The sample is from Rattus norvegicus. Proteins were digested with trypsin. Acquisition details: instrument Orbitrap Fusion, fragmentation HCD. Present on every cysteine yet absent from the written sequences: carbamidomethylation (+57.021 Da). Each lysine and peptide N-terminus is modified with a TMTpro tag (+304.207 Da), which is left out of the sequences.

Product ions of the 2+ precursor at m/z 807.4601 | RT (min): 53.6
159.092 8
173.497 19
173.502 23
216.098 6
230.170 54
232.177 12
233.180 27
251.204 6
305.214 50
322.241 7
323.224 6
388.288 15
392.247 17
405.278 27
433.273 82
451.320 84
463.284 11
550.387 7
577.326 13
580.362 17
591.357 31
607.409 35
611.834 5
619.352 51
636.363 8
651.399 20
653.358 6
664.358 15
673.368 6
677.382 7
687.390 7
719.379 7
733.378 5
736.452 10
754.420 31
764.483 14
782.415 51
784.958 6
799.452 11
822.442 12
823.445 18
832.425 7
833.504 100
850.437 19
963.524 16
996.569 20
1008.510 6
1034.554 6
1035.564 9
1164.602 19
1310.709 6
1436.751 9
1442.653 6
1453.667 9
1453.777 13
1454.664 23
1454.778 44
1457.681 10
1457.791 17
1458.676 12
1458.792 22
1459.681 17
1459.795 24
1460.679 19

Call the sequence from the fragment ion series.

Precursor: m/z 807.4601; charge: 2+; neutral mass: 1612.906 Da.

y ladder as read from the C-terminus, with water plus a proton (19.018) as the base:
y1 451.320: +432.302 = K(+304.21)
y2 580.362: +129.042 = E
y3 651.399: +71.037 = A
y4 764.483: +113.084 = L/I
Gap between the last y ion and the whole peptide (MH+): 849.43 = unidentified residues

b fragments, read from the N-terminus, starting with one proton (1.007):
b1 392.247: +391.240 = S with the terminal +304.21
b2 463.284: +71.037 = A
b3 577.326: +114.042 = N
b4 664.358: +87.032 = S
b5 850.437: +186.079 = W
b6 963.524: +113.087 = L/I
b7 1034.554: +71.030 = A
From: last b ion; to: whole peptide (MH+ - H2O); difference: 561.35 = a gap that fits E + K(+304.21) (order open)

Peptide match SANSWLAEK; calc. mass 1612.907 Da. The ladders do not distinguish L from I.

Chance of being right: 99%
Peak annotations:
y1: 451.320
y2: 580.362
y3: 651.399
y4: 764.483
b1: 392.247
b2: 463.284
b3: 577.326
b4: 664.358
b5: 850.437
b6: 963.524
b7: 1034.554
b5-H2O: 832.425
a4: 636.363
a5: 822.442
imm(W): 159.092
intact tag: 305.214